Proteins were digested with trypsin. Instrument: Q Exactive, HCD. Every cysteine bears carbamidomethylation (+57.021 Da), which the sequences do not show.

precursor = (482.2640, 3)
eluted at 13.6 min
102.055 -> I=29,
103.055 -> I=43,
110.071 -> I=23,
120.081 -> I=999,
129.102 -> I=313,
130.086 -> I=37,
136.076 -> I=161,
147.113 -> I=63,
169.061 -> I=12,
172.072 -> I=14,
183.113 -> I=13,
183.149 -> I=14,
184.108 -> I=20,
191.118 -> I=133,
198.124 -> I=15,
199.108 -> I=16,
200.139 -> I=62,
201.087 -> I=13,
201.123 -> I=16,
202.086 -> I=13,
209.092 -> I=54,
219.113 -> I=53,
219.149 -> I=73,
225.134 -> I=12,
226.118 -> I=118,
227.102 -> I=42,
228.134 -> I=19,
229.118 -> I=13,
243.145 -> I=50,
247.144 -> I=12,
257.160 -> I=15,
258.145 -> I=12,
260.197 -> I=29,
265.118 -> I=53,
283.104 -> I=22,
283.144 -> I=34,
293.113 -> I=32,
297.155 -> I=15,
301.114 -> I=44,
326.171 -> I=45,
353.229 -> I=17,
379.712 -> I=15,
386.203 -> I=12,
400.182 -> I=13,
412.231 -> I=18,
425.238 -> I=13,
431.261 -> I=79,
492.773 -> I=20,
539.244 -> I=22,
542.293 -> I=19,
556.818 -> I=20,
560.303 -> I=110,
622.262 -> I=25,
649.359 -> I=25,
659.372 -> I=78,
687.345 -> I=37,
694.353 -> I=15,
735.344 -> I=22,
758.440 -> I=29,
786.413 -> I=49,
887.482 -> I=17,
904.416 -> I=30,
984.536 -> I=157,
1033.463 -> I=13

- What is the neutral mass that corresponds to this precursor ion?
  1443.770 Da, which is the difference m/z − 1.00728 multiplied by 3.

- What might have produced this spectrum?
  FANKPEVVEGNIK (prob. 0.99)

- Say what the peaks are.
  {"imm F": 120.081, "y1-H2O+": 129.102, "y9+": 984.536, "a2+": 191.118, "y5+": 560.303, "y4+": 431.261, "y6+": 659.372, "y1+": 147.113, "internal-NI-CO": 200.139, "internal-PE-H2O": 209.092, "b2+": 219.113, "internal-NK": 243.145, "b7+": 786.413, "internal-PEV": 326.171, "internal-EGN": 301.114, "internal-PE": 227.102, "b6+": 687.345, "y1-NH3+": 130.086, "y7+": 758.440, "imm E": 102.055, "y2+": 260.197, "y12++": 649.359, "internal-EGN-H2O": 283.104, "y10++": 556.818, "y9++": 492.773, "internal-NI": 228.134, "y5-H2O+": 542.293, "y8+": 887.482, "internal-PE-CO": 199.108, "internal-EV-CO": 201.123, "internal-GN": 172.072, "internal-PEVV": 425.238, "internal-EV": 229.118, "internal-VEGN": 400.182}

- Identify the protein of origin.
  Pyruvate/ketoisovalerate oxidoreductase, gamma subunit (Cthe_2390, A3DI13, Acetivibrio thermocellus), residues 168 to 180.

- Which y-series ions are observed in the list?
  y1, y2, y4, y5, y6, y7, y8, y9, y10 and y12.

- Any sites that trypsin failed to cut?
  There are none.